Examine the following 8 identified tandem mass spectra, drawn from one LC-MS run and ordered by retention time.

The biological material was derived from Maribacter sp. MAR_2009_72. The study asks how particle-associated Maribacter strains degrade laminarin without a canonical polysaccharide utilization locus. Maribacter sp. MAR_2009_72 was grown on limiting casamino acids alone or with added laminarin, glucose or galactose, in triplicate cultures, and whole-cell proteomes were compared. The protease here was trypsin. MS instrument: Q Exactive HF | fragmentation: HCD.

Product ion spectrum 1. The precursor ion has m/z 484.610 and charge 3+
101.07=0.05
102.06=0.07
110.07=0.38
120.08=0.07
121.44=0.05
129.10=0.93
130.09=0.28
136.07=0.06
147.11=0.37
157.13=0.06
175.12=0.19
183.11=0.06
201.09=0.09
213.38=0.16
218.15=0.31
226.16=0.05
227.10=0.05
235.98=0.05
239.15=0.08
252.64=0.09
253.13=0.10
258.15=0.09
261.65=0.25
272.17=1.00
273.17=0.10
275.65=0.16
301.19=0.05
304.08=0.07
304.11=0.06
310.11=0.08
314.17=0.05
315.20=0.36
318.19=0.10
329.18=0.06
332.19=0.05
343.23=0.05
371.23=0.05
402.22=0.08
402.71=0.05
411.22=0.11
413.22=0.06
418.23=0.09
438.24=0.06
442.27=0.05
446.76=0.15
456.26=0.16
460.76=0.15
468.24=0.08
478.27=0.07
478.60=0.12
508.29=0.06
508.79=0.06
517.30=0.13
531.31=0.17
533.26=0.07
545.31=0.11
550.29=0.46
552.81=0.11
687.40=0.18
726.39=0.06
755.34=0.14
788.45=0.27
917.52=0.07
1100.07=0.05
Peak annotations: 147.11 y1+ +K, 218.15 y2+ +A, 418.23 y4+ +AE, 531.31 y5+ +L, 687.40 y7+ +GV, 788.45 y8+ +T, 413.22 b3+ +QRQ, 550.29 b4+ +H, 275.65 b4++, 332.19 b5++ +L, 411.22 b7++ +TG, 460.76 b8++ +V, 517.30 b9++ +L, 129.10 y1-H2O+, 130.09 y1-NH3+, 329.18 y3-H2O+, 533.26 b4-NH3+, 402.22 b7-H2O++, 402.71 b7-NH3++, 508.29 b9-H2O++, 508.79 b9-NH3++, 101.07 a1+, 478.27 parent-H2O+++, 478.60 parent-NH3+++, 201.09 internal AE, 314.17 internal LAE, 371.23 internal LTGV, 102.06 imm E, 110.07 imm H
Candidate peptides: {"QRQHLTGVLAEAK selected as M+1": "99%"}

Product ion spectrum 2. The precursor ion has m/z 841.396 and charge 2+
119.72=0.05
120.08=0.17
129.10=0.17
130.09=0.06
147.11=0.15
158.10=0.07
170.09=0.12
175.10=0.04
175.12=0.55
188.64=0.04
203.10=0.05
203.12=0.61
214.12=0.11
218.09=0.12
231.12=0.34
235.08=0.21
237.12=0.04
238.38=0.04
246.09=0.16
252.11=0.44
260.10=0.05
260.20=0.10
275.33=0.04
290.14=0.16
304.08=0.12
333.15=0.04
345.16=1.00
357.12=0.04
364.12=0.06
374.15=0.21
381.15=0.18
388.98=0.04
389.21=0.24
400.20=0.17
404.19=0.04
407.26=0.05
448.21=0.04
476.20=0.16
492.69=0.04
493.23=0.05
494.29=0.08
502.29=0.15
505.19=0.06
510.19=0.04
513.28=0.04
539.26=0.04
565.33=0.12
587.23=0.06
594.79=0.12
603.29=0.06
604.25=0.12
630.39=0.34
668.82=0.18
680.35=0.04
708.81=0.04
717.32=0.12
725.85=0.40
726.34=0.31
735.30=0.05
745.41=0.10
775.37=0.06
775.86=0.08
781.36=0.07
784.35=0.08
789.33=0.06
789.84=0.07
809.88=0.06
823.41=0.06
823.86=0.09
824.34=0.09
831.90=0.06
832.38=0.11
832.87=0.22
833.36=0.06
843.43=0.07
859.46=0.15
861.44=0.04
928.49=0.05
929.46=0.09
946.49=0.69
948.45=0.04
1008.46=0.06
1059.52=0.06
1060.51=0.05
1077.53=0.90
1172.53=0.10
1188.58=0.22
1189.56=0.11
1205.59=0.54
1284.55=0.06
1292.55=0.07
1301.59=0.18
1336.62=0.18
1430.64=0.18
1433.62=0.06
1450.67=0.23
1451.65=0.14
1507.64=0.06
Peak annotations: 175.12 y1+ +R, 290.14 y2+ +D, 389.21 y3+ +V, 502.29 y4+ +L, 630.39 y5+ +K, 745.41 y6+ +D, 859.46 y7+ +N, 946.49 y8+ +S, 1077.53 y9+ +M, 539.26 y9++, 1205.59 y10+ +Q, 603.29 y10++, 1336.62 y11+ +M, 668.82 y11++, 1450.67 y12+ +N, 725.85 y12++, 775.37 y13++ +V, 231.12 b2+ +MV, 345.16 b3+ +N, 476.20 b4+ +M, 604.25 b5+ +Q, 735.30 b6+ +M, 1292.55 b11+, 928.49 y8-H2O+, 929.46 y8-NH3+, 1059.52 y9-H2O+, 1060.51 y9-NH3+, 1188.58 y10-NH3+, 594.79 y10-NH3++, 1433.62 y12-NH3+, 717.32 y12-NH3++, 587.23 b5-NH3+, 203.12 a2+, 448.21 a4+, 831.90 parent-H2O++, 832.38 parent-NH3++, 214.12 internal VN, 218.09 internal NM-CO, 246.09 internal NM, 260.10 internal MQ, 374.15 internal NMQ, 505.19 internal NMQM
Candidate peptides: {"MVNMQMSNDKLVDR selected as M+1": "99%"}

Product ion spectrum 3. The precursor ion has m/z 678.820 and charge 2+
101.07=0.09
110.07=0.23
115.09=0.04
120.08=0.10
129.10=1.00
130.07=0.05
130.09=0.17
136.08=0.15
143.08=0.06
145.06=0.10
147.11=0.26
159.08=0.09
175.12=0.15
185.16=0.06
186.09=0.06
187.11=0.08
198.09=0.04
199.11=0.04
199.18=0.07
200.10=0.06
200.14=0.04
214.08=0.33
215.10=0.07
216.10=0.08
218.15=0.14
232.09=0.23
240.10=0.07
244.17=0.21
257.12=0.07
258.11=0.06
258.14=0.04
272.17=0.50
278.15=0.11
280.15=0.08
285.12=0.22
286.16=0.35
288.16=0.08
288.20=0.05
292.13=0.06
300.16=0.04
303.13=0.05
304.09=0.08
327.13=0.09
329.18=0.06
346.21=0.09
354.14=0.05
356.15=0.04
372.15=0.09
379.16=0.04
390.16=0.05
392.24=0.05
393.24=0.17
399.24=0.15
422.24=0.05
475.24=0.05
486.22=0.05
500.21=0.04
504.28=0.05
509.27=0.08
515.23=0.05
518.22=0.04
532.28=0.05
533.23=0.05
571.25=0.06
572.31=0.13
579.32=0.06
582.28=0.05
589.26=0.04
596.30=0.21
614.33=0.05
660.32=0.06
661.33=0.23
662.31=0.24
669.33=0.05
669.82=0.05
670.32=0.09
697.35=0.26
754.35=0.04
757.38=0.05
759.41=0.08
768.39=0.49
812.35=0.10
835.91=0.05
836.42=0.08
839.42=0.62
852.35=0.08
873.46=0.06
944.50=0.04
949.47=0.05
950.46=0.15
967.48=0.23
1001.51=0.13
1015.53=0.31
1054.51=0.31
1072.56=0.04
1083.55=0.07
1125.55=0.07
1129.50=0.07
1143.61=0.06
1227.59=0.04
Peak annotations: 147.11 y1+ +K, 218.15 y2+ +A, 346.21 y3+ +Q, 509.27 y4+ +Y, 596.30 y5+ +S, 697.35 y6+ +T, 768.39 y7+ +A, 839.42 y8+ +A, 967.48 y9+ +Q, 1054.51 y10+ +S, 1125.55 y11+ +A, 145.06 b2+ +SG, 232.09 b3+ +S, 303.13 b4+ +A, 390.16 b5+ +S, 518.22 b6+ +Q, 589.26 b7+ +A, 129.10 y1-H2O+, 130.09 y1-NH3+, 200.14 y2-H2O+, 329.18 y3-NH3+, 949.47 y9-H2O+, 950.46 y9-NH3+, 475.24 y9-H2O++, 214.08 b3-H2O+, 285.12 b4-H2O+, 372.15 b5-H2O+, 500.21 b6-H2O+, 571.25 b7-H2O+, 669.82 parent-H2O++, 670.32 parent-NH3++, 198.09 internal GSA-H2O, 216.10 internal GSA, 379.16 internal SYQ, 101.07 imm Q, 136.08 imm Y
Candidate peptides: {"SGSASQAATSYQAK": "99%"}

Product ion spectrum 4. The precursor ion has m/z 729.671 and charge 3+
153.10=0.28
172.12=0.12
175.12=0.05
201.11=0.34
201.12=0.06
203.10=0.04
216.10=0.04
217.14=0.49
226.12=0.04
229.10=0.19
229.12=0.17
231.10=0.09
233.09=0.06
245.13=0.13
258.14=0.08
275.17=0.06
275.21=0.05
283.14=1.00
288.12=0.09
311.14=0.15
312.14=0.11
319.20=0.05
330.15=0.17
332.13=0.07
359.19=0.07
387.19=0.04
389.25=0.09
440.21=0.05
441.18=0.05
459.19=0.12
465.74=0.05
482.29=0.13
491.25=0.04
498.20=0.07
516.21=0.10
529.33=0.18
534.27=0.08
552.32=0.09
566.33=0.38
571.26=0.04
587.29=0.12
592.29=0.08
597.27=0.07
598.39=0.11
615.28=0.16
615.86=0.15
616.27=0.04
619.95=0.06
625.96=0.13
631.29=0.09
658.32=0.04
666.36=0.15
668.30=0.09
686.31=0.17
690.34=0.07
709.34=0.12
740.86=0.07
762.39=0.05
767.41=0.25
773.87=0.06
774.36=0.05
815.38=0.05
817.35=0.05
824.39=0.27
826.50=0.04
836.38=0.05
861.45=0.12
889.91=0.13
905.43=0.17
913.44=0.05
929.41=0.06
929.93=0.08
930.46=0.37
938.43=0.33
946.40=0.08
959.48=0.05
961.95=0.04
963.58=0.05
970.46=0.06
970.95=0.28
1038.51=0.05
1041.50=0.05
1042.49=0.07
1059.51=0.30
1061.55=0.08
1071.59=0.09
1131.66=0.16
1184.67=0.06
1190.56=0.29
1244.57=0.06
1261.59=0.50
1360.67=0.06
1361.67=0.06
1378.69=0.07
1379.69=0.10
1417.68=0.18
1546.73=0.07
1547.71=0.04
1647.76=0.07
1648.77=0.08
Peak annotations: 275.21 y2+ +KK, 389.25 y3+ +N, 552.32 y4+ +Y, 666.36 y5+ +N, 767.41 y6+ +T, 930.46 y7+ +Y, 465.74 y7++, 1059.51 y8+ +E, 1190.56 y9+ +M, 1261.59 y10+ +A, 631.29 y10++, 1360.67 y11+ +V, 1417.68 y12+ +G, 709.34 y12++, 1546.73 y13+ +E, 773.87 y13++, 1647.76 y14+ +T, 824.39 y14++, 889.91 y15++ +M, 938.43 y16++ +P, 625.96 y16+++, 311.14 b2+ +FY, 913.44 y7-NH3+, 1041.50 y8-H2O+, 1042.49 y8-NH3+, 1244.57 y10-NH3+, 815.38 y14-H2O++, 929.93 y16-NH3++, 283.14 a2+, 201.11 internal PM-CO, 203.10 internal TE-CO, 216.10 internal TN, 229.10 internal PM, 231.10 internal TE, 233.09 internal MT, 288.12 internal TEG, 312.14 internal PMT-H2O, 330.15 internal PMT, 332.13 internal AME, 387.19 internal TEGV, 459.19 internal PMTE, 516.21 internal PMTEG, 615.28 internal PMTEGV, 1361.67 y11+ 13C, 1648.77 y14+ 13C
Candidate peptides: {"FYPMTEGVAMEYTNYNKK selected as M+1": "99%"}

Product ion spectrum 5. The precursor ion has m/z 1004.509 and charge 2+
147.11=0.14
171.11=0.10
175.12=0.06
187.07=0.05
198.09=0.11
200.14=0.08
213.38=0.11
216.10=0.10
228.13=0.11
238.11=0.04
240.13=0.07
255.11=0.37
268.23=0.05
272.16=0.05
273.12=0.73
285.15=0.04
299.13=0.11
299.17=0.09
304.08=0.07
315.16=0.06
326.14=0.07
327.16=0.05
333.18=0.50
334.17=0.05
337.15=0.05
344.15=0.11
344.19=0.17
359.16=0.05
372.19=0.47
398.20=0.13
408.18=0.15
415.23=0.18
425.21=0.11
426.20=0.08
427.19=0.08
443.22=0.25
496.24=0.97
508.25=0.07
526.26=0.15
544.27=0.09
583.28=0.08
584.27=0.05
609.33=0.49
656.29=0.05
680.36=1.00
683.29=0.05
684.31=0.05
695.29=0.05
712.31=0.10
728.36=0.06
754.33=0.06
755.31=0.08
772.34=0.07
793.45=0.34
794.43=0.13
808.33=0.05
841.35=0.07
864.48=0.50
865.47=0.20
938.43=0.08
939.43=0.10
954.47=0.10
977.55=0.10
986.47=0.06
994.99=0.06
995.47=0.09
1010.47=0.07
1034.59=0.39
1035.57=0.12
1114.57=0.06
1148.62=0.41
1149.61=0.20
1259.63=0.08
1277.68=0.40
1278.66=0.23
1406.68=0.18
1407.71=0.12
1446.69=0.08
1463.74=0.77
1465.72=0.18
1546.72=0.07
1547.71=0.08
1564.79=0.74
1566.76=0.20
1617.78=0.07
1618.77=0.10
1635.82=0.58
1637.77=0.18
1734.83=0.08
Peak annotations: 147.11 y1+ +K, 333.18 y3+ +GE, 496.24 y4+ +Y, 609.33 y5+ +I, 680.36 y6+ +A, 793.45 y7+ +I, 864.48 y8+ +A, 1034.59 y10+ +GL, 1148.62 y11+ +N, 1277.68 y12+ +E, 1463.74 y14+ +GE, 1564.79 y15+ +T, 1635.82 y16+ +A, 273.12 b3+ +GSQ, 372.19 b4+ +V, 443.22 b5+ +A, 544.27 b6+ +T, 315.16 y3-H2O+, 255.11 b3-H2O+, 425.21 b5-H2O+, 426.20 b5-NH3+, 583.28 b7-H2O+, 584.27 b7-NH3+, 344.19 a4+, 415.23 a5+, 994.99 parent-H2O++, 171.11 internal VA, 187.07 internal GE, 198.09 internal SQ-H2O, 200.14 internal QV-CO, 216.10 internal SQ, 228.13 internal QV, 285.15 internal NGL, 359.16 internal ATGE
Candidate peptides: {"GSQVATGEENGLAIAIYGEK selected as M+1": "99%"}

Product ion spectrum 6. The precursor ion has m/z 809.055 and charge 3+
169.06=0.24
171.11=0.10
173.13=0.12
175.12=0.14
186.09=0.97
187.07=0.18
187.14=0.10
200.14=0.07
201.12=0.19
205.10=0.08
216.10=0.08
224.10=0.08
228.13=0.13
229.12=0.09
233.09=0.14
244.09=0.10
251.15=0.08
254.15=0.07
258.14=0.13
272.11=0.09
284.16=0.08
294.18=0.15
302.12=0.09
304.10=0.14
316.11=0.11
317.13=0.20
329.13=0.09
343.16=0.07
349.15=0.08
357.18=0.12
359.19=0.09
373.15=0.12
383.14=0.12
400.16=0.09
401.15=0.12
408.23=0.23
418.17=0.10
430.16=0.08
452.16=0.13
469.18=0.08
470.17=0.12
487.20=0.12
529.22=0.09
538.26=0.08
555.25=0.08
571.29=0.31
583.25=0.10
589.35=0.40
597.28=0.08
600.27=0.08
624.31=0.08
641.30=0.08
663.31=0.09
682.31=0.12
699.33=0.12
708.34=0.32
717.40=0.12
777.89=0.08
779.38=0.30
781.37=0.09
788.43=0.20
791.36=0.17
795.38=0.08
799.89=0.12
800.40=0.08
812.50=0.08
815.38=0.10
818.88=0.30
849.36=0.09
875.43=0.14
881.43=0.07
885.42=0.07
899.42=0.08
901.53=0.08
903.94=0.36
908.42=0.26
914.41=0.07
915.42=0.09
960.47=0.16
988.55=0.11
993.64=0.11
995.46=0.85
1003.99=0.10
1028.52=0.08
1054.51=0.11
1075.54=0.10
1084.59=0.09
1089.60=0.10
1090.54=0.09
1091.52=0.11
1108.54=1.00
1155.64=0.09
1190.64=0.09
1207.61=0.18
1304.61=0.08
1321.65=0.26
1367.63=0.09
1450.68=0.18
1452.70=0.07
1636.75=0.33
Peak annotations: 294.18 y2+ +FK, 408.23 y3+ +N, 571.29 y4+ +Y, 708.34 y5+ +H, 779.38 y6+ +A, 908.42 y7+ +E, 995.46 y8+ +S, 1108.54 y9+ +L, 1207.61 y10+ +V, 1321.65 y11+ +N, 1450.68 y12+ +E, 1636.75 y14+ +GE, 818.88 y14++, 875.43 y15++ +I, 903.94 y16++ +G, 960.47 y17++ +I, 1003.99 y18++ +S, 1054.51 y19++ +T, 186.09 b2+ +AN, 317.13 b3+ +M, 418.17 b4+ +T, 1090.54 y9-H2O+, 1091.52 y9-NH3+, 1304.61 y11-NH3+, 781.37 y13-H2O++, 169.06 b2-NH3+, 400.16 b4-H2O+, 401.15 b4-NH3+, 487.20 b5-H2O+, 600.27 b6-H2O+, 171.11 internal IG, 173.13 internal SI-CO, 187.07 internal GE, 201.12 internal SI, 205.10 internal MT-CO, 216.10 internal EN-CO, 228.13 internal GIG, 233.09 internal MT, 244.09 internal EN, 258.14 internal SIG, 316.11 internal GEE, 343.16 internal ENV, 357.18 internal GIGE, 359.19 internal TSIG, 430.16 internal GEEN
Candidate peptides: {"ANMTSIGIGEENVLSEAHYNFK selected as M+1": "99%"}

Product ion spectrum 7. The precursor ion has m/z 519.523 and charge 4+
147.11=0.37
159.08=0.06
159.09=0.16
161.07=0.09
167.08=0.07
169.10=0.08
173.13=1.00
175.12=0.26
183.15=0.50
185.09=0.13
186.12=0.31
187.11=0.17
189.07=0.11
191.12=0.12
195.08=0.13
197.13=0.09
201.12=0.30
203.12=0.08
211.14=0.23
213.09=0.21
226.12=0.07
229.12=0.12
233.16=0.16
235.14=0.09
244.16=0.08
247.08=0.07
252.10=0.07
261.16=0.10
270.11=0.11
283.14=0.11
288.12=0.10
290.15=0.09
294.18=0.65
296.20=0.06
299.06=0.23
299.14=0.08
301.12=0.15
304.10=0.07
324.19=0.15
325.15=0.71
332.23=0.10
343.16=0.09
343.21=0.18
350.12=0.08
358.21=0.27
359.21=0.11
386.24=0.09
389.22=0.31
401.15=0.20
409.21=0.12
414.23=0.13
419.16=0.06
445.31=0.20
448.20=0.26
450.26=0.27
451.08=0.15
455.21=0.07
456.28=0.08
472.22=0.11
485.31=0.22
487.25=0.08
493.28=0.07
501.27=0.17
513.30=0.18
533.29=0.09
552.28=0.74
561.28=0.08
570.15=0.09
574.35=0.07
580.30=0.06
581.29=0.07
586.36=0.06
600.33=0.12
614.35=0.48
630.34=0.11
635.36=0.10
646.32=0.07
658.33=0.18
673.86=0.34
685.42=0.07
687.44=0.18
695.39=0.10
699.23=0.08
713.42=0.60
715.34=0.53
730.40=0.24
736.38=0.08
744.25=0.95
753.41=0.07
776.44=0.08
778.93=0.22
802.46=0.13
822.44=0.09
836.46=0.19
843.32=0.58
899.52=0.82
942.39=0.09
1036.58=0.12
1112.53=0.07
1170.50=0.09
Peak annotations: 147.11 y1+ +K, 332.23 y3+ +GK, 445.31 y4+ +L, 574.35 y5+ +E, 687.44 y6+ +I, 802.46 y7+ +D, 899.52 y8+ +P, 450.26 y8++, 1036.58 y9+ +H, 600.33 y10++ +Y, 673.86 y11++ +F, 730.40 y12++ +L, 778.93 y13++ +P, 288.12 b3+ +ETG, 419.16 b4+ +M, 213.09 b2-H2O+, 270.11 b3-H2O+, 401.15 b4-H2O+
Candidate peptides: {"ETGMVPLFYHPDIELGKK selected as M+1": "99%"}

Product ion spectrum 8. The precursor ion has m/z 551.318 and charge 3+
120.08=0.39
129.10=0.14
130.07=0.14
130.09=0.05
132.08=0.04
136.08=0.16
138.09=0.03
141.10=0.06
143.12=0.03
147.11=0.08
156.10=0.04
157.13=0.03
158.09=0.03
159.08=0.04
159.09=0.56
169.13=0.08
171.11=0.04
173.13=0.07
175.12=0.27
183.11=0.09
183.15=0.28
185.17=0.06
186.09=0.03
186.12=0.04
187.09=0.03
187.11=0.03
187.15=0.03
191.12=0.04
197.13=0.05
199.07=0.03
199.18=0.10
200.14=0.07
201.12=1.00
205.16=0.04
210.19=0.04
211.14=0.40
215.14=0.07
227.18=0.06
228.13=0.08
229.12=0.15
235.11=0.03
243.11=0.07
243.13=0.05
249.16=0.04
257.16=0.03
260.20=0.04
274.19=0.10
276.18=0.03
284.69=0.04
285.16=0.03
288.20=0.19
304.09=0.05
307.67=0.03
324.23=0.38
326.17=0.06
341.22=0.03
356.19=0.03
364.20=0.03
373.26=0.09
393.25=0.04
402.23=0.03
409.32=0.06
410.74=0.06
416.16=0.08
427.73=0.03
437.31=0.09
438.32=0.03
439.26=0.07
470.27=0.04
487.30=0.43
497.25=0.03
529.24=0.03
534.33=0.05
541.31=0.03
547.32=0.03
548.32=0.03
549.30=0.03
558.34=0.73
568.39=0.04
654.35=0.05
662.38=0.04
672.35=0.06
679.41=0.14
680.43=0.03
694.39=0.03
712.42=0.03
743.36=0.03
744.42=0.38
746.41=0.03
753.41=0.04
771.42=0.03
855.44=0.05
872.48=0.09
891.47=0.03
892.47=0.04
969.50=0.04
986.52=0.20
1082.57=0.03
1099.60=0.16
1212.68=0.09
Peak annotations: 175.12 y1+ +R, 274.19 y2+ +V, 373.26 y3+ +V, 487.30 y4+ +N, 558.34 y5+ +A, 744.42 y6+ +W, 872.48 y7+ +Q, 986.52 y8+ +N, 1099.60 y9+ +I, 1212.68 y10+ +L, 229.12 b2+ +DL, 326.17 b3+ +P, 439.26 b4+ +L, 158.09 y1-NH3+, 257.16 y2-NH3+, 470.27 y4-NH3+, 541.31 y5-NH3+, 364.20 y6-NH3++, 855.44 y7-NH3+, 969.50 y8-NH3+, 1082.57 y9-NH3+, 534.33 b5-H2O+, 201.12 a2+, 183.15 internal LP-CO, 186.09 internal AN, 199.18 internal LL-CO, 200.14 internal IN-CO, 211.14 internal LP, 227.18 internal LL, 228.13 internal IN, 243.11 internal NQ, 285.16 internal ANV, 324.23 internal LPL, 341.22 internal LIN, 356.19 internal INQ, 437.31 internal LPLL, 679.41 internal PLLINQ, 159.09 imm W
Candidate peptides: {"DLPLLINQWANVVR selected as M+1": "99%"}